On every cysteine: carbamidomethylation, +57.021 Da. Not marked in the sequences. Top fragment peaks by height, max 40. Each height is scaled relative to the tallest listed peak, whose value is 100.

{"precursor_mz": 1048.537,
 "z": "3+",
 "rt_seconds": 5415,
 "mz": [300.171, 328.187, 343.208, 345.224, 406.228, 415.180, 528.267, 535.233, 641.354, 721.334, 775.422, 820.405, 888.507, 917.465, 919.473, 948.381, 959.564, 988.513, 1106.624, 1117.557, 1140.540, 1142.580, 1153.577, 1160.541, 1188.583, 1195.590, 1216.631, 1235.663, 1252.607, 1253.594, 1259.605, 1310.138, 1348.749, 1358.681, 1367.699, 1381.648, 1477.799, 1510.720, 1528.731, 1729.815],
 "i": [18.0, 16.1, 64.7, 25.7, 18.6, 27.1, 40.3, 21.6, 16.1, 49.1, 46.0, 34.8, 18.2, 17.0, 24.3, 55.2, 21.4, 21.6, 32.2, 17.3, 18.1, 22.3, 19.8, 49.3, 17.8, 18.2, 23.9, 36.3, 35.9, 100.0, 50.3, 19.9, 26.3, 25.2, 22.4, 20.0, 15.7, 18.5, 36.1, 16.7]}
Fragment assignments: 343.208 -> y3 +PAR, 948.381 -> y8, 1160.541 -> y10 +LV, 1259.605 -> y11 +V, 1358.681 -> y12 +V, 1142.580 -> b11
Proposed peptide: GQLNAAFQQALSASDLGLVVLVCDNTDPAR, probability 60%
Apparently also in the isolation window: VLDVACGTGVDSTMLLEEGFEVVSVDASDK, 3+, precursor 1048.16. Ions: 328.187 -> b3, 535.233 -> y5, 721.334 -> y7, 820.405 -> y8, 919.473 -> y9, 1195.590 -> y11, 1252.607 -> y12, 1381.648 -> y13

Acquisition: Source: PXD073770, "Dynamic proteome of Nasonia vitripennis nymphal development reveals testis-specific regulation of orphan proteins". The sample was prepared from Nasonia vitripennis. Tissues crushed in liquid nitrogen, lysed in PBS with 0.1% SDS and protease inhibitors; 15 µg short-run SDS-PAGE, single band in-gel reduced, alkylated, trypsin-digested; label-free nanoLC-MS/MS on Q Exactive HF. For digestion, trypsin was used. The data come from Q Exactive HF.